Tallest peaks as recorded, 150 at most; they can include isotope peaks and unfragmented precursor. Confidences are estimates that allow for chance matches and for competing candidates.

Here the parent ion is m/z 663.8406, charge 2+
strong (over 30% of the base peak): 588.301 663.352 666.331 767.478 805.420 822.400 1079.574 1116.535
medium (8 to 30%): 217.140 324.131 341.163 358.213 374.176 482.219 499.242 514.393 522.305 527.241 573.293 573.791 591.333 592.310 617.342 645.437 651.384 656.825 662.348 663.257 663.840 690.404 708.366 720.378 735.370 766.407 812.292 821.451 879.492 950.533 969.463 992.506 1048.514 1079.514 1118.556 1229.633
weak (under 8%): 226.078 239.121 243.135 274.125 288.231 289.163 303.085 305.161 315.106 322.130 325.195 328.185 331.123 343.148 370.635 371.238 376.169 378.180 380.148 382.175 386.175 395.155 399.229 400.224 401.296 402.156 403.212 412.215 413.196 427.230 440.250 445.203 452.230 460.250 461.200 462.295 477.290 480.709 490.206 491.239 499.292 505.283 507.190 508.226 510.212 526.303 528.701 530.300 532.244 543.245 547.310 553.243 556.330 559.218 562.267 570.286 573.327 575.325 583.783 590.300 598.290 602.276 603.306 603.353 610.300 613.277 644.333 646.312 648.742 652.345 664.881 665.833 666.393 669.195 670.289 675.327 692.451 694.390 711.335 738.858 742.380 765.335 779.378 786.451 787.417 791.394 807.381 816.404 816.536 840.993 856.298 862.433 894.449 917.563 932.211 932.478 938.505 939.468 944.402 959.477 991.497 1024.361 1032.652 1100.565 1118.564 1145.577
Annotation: 491.239 is y4, 588.301 is y5 +P, 735.370 is y6 +F, 822.400 is y7 +S, 969.463 is y8 +F, 1116.535 is y9 +F, 1229.633 is y10 +L, 358.213 is b3 +PLF, 505.283 is b4 +F, 592.310 is b5 +S, 1079.514 is b9, 570.286 is y5-H2O, 477.290 is a4, 663.840 is parent(2+)
Interpretation: PLFFSFPQDTK, probability 99%
Mods: none; Molecular formula: C65H91N13O17; Explained intensity: 18%; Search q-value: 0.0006; Measured neutral mass: 1325.667 Da; Residues the ladder does not order: Q8-D9, T10-K11

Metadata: Organism: Arabidopsis thaliana. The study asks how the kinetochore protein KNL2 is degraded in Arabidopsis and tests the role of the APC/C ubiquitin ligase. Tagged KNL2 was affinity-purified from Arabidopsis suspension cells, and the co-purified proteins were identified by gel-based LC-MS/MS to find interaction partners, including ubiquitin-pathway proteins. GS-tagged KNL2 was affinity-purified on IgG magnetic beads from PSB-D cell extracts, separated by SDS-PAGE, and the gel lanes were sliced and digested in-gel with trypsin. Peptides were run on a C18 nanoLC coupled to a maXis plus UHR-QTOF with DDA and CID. Sample conditions: extract: IgG bead affinity purification, in-gel tryptic digest. Proteins were subjected to digestion with trypsin. Data were collected on maXis.